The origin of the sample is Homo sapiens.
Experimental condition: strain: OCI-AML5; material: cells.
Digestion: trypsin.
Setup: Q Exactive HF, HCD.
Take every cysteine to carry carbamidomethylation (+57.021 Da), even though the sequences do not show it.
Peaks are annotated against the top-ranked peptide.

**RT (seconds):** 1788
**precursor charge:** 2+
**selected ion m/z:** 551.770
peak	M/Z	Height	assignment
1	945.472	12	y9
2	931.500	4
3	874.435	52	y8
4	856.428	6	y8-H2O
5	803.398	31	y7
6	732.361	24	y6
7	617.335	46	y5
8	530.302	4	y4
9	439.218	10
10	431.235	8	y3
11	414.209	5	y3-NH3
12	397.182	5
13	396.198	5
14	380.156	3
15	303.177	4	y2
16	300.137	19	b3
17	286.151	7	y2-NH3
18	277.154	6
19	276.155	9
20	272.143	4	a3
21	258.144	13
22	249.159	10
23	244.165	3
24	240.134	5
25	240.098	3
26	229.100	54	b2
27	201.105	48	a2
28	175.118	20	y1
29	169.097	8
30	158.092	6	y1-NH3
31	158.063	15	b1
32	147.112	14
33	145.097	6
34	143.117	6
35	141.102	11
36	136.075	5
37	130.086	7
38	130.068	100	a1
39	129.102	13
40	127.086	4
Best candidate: [Delta:H(2)C(2)]-MAAADSVQQR
Assignment confidence: fairly confident, 90%
Runners-up: nothing close
Modifications: an acetaldehyde adduct on the N-terminus
Theoretical neutral mass: 1101.5237 Da
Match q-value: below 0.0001
Neutral mass: 1101.525 Da